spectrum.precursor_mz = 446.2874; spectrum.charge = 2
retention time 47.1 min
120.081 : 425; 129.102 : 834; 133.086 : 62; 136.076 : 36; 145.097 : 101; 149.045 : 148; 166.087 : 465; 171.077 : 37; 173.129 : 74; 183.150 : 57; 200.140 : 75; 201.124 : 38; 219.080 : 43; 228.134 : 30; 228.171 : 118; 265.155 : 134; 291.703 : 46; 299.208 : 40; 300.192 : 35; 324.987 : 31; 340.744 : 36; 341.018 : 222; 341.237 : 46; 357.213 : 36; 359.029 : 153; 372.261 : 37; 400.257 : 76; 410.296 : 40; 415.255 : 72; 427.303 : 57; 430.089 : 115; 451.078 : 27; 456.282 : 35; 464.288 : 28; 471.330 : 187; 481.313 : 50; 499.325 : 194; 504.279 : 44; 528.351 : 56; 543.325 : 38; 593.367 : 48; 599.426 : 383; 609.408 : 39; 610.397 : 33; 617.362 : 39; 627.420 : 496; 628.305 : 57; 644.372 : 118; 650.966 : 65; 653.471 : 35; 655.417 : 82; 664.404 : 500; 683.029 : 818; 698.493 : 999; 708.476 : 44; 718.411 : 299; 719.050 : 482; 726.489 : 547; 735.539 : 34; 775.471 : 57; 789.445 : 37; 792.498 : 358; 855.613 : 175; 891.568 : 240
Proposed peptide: VKAKSIVF [almost certain, 99%]
Molecular formula: C43H74N10O10; Theoretical neutral mass: 890.5589 Da; Mass error: +1.5 ppm; Cleavages seen: 6 of 7; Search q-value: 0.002; Species: Homo sapiens; Observed mass: 890.560 Da; Residues whose order the peaks leave open: S5-I6
Interpreted peaks: 120.081 -> imm F | 166.087 -> y1 | 228.171 -> b2 | 265.155 -> y2 | 299.208 -> b3 | 300.192 -> SIV internal | 400.257 -> AKSI internal | 427.303 -> b4 | 593.367 -> y5 | 599.426 -> a6 | 609.408 -> b6-H2O | 610.397 -> b6-NH3 | 627.420 -> b6 | 664.404 -> y6 | 698.493 -> a7 | 708.476 -> b7-H2O | 726.489 -> b7 | 775.471 -> y7-NH3 | 792.498 -> y7 | 891.568 -> prec

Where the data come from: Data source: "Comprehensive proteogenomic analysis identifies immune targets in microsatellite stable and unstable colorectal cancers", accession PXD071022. The sample analysed here came from Homo sapiens. Sample details: material: primary tumor tissue (colon); clinical group: colorectal adenocarcinoma; extract: HLA class I peptides (W6/32 immunoprecipitation). The samples were not digested with a protease. Mass spectrometer: Orbitrap Ascend.